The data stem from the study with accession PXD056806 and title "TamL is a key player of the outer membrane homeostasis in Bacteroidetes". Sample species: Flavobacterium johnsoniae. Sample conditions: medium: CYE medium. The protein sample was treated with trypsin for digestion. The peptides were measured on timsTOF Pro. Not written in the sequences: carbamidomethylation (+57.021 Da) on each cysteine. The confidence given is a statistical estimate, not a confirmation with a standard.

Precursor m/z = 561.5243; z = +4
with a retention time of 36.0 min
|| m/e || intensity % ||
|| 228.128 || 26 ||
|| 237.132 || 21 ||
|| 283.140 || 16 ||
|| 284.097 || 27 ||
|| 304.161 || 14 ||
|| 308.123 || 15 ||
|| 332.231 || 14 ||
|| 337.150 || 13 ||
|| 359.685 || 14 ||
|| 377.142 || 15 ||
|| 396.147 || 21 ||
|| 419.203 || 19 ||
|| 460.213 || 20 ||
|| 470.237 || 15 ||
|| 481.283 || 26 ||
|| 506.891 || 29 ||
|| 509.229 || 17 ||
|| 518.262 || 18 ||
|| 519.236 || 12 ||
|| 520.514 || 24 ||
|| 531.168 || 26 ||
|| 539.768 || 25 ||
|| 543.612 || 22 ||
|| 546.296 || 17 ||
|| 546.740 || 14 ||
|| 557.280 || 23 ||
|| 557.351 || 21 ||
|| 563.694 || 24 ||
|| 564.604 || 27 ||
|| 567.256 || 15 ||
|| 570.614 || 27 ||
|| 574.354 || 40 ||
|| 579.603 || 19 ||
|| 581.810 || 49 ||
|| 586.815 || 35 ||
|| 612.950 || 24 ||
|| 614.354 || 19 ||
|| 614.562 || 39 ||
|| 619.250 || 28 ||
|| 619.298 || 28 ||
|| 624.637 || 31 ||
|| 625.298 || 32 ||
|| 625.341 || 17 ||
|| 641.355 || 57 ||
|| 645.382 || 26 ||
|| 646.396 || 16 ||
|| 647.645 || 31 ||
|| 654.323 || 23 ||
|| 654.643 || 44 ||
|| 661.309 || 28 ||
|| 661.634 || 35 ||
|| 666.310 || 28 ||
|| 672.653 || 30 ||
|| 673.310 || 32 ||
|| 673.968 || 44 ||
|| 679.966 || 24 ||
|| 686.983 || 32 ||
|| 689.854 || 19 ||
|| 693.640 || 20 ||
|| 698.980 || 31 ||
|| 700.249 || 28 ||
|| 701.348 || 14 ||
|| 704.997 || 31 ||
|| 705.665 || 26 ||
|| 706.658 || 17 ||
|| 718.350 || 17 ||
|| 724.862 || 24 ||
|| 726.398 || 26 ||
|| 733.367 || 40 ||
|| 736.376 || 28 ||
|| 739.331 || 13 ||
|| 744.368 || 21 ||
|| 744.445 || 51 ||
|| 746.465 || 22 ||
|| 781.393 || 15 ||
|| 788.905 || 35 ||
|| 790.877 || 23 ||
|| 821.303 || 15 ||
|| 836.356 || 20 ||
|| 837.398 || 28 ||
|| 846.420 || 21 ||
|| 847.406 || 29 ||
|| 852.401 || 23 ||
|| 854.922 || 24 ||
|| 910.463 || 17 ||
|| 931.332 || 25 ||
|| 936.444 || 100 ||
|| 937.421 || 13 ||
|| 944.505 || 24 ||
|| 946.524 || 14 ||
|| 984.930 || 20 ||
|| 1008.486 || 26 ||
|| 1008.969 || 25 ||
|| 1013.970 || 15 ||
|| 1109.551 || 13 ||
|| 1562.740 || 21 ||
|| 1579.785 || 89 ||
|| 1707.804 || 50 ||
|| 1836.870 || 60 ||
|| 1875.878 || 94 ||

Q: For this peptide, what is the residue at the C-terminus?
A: Arginine, symbol R.

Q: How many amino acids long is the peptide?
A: It has 19 residues.

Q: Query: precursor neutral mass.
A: From (m/z − 1.00728) × 4 we get 2242.068 Da.

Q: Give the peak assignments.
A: 304.16 = y2; 546.30 = y4; 744.45 = y6; 581.81 = y9^2; 625.34 = y10^2; 689.85 = y11^2; 733.37 = y12^2; 1579.79 = y13; 854.92 = y14^2; 936.44 = y15^2; 624.64 = y15^3; 1008.49 = y17^2; 672.65 = y17^3; 724.86 = y12-NH3^2; 1562.74 = y13-NH3; 781.39 = y13-H2O^2; 308.12 = internal GSY; 419.20 = internal FRD

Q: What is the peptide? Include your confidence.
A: {"INGSYENSESFRDVVKNER": 0.99}

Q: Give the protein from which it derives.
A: TonB-dependent receptor (BKM63_12400, A0A1J7BRK4), residues 207 to 225 (other genes whose proteins hold it: 1).

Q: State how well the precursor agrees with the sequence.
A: Since the calculated m/z is 561.5226, the error works out to +3.0 ppm.

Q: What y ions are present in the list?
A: y2, y4, y6, y9, y10, y11, y12, y13, y14, y15 and y17.

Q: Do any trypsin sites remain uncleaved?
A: 2: after R12 and K16.